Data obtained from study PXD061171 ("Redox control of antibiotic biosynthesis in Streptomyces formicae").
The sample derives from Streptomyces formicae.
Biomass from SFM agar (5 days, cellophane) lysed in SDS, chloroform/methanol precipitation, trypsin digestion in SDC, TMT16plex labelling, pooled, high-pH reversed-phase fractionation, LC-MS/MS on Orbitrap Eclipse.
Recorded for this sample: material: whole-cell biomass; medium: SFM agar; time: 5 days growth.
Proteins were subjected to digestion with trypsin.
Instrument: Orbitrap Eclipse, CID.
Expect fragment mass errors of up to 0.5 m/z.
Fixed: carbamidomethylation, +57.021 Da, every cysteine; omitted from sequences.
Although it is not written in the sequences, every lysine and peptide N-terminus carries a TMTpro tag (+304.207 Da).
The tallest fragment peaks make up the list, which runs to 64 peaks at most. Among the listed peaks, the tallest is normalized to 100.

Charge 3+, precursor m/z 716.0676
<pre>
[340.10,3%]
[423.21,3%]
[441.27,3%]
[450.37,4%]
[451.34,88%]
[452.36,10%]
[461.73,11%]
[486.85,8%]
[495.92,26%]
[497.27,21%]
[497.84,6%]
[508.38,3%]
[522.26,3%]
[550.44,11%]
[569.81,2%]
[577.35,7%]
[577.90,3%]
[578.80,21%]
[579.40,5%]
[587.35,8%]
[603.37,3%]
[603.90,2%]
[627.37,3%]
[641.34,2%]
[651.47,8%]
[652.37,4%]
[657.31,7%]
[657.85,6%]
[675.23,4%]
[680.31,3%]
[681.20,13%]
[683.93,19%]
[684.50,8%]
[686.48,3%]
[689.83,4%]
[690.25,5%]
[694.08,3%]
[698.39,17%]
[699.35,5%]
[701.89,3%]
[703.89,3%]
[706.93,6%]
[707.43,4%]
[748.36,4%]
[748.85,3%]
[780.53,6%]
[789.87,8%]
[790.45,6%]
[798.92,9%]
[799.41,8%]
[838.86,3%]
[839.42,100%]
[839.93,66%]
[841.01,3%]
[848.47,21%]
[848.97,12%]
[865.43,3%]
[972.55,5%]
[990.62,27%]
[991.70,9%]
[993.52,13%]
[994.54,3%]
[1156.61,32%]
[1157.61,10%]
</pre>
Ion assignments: 451.34 -> y1 | 452.36 -> y1 M+1 | 461.73 -> b7++ | 495.92 -> y6++ | 497.27 -> b8++ | 550.44 -> y2 | 569.81 -> b9-H2O++ | 577.35 -> y7++ | 578.80 -> b9++ | 627.37 -> b10++ | 641.34 -> y9++ | 651.47 -> y3 | 652.37 -> y3 M+1 | 683.93 -> b11++ | 780.53 -> y4 | 798.92 -> b13++ | 839.42 -> b14-H2O++ | 848.47 -> b14++ | 865.43 -> b6 | 990.62 -> y6 | 991.70 -> y6 M+1 | 993.52 -> b8 | 994.54 -> b8 M+1 | 1156.61 -> b9 | 1157.61 -> b9 M+1
Sequence: SAESSVGAYPIETVK (99%)
Mods: only the fixed ones; Formula: C83[13C]14H158N18[15N]4O31; Calculated monoisotopic mass: 2145.1814 Da; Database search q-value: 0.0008; Observed mass: 2145.181 Da